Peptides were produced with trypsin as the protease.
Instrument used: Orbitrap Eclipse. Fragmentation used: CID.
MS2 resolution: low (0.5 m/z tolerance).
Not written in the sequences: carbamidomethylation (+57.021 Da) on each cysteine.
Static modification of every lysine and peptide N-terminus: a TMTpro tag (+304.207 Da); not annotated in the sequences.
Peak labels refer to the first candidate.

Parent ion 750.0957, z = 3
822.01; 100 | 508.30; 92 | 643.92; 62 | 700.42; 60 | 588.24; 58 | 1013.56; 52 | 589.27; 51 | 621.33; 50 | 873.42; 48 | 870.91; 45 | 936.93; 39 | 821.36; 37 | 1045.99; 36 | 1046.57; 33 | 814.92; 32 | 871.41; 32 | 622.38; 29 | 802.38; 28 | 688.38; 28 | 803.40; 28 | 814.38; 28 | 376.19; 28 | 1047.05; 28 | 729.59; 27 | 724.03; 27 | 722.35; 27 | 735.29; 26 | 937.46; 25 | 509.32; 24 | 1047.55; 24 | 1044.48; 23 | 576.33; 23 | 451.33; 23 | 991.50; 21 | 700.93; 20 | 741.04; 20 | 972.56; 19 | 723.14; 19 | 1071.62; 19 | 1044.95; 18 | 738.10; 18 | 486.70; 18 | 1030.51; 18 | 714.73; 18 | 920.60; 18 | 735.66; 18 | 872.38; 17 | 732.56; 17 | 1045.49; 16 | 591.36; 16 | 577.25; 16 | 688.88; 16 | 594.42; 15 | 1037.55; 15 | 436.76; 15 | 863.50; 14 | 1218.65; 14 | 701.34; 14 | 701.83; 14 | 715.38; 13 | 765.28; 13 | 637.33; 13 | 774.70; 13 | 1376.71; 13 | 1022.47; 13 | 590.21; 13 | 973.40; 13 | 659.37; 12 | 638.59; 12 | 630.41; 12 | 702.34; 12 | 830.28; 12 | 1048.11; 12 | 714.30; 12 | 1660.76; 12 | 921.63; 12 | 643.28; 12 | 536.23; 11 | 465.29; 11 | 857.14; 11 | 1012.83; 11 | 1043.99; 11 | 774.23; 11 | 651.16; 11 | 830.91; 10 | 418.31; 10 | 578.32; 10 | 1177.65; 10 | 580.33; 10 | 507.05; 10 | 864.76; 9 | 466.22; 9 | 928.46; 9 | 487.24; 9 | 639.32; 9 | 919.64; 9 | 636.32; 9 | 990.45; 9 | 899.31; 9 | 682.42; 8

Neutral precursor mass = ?
2247.265 Da, the result of (m/z minus 1.00728) times 3.

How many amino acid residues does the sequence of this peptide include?
Number of residues: 15.

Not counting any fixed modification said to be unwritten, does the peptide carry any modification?
No.

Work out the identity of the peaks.
376.19 b1, 451.33 y1, 508.30 y2, 509.32 y2 iso1, 536.23 b7²⁺, 621.33 y3, 638.59 b9²⁺ or y9²⁺, 659.37 b3, 688.38 y10²⁺, 735.29 y4, 814.92 b12²⁺, 870.91 b13²⁺, 873.42 b5, 936.93 y14²⁺, 972.56 b6, 1030.51 y7, 1071.62 b7, 1177.65 y8, 1218.65 b8, 1376.71 b10

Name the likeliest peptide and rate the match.
  APWVDVVFGTHNIGK (prob. 99%)

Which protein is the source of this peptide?
tRNA-2-methylthio-N(6)-dimethylallyladenosine synthase (miaB, A0A291QH48), residues 108 to 122.

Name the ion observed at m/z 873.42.
The annotation at m/z 873.42 is b5, which stands for the first 5 residues (APWVD), charge 1+.